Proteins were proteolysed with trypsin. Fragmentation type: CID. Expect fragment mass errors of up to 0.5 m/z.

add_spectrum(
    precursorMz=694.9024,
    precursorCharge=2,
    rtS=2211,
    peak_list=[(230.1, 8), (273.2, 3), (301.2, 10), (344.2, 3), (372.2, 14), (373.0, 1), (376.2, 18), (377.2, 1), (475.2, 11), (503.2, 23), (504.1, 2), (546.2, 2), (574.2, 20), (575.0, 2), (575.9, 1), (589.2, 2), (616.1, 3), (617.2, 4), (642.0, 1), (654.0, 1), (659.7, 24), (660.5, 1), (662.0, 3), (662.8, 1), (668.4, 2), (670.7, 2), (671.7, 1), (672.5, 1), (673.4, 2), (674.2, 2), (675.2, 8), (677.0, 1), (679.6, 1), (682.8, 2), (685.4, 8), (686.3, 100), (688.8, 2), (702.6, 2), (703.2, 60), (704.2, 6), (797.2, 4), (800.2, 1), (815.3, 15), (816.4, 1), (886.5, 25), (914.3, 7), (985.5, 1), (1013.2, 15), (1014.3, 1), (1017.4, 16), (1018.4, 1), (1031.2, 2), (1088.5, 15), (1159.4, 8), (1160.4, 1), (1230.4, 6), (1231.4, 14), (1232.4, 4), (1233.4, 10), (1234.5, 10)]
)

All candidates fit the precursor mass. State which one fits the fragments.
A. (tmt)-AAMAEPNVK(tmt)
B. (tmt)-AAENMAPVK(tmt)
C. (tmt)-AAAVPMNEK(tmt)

The peptide is (tmt)-AAMAEPNVK(tmt) (A).

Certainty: 99%
Assignments: {"376.2": "y1", "686.3": "y4", "815.3": "y5", "886.5": "y6", "1017.4": "y7", "1088.5": "y8", "301.2": "b1", "372.2": "b2", "503.2": "b3", "574.2": "b4", "703.2": "b5", "914.3": "b7", "1013.2": "b8", "668.4": "y4-18", "797.2": "y5-18", "273.2": "a1", "344.2": "a2", "546.2": "a4", "675.2": "a5", "475.2": "y2 or a3", "373.0": "b2 isotope", "377.2": "y1 isotope", "504.1": "b3 isotope", "575.0": "b4 isotope", "704.2": "b5 isotope", "816.4": "y5 isotope", "1014.3": "b8 isotope", "1018.4": "y7 isotope"}